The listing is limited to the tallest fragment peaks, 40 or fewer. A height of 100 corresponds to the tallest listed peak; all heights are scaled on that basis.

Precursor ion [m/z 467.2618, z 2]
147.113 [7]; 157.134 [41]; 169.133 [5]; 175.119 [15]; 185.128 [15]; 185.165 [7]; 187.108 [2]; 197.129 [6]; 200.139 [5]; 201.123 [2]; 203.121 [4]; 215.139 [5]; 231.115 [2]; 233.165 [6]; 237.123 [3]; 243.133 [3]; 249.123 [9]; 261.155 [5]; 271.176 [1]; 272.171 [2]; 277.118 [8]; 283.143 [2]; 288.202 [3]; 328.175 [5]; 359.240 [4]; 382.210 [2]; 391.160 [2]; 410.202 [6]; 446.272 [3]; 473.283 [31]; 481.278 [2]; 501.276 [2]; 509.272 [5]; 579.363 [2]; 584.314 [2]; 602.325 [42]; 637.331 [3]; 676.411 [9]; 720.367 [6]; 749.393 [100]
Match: ALFENAIR (secure, 99%)
Modifications: none; Calculated mass: 932.5080 Da; Cleavages seen: 6 of 7; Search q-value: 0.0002; Protein match: Nuclear exosome regulator NRDE2 (Nrde2, Q80XC6); Protein positions: 1082-1089; Species: Mus musculus; Precursor neutral mass: 932.509 Da; Residues the ladder does not order: A1-L2
Assigned peaks: {"y6": 749.393, "y5": 602.325, "a2": 157.134, "y4": 473.283, "b2": 185.128, "y1": 175.119, "int. FE-CO": 249.123, "int. FE": 277.118, "y3": 359.240, "y2": 288.202, "int. FEN": 391.160, "y5-H2O": 584.314, "y2-NH3": 271.176}

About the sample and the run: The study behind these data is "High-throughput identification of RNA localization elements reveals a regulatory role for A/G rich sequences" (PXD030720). Biological source: Mus musculus. Enzyme: trypsin. The mass spectrometer was Q Exactive HF. The software merged each recognised isotope cluster into one peak at charge 1.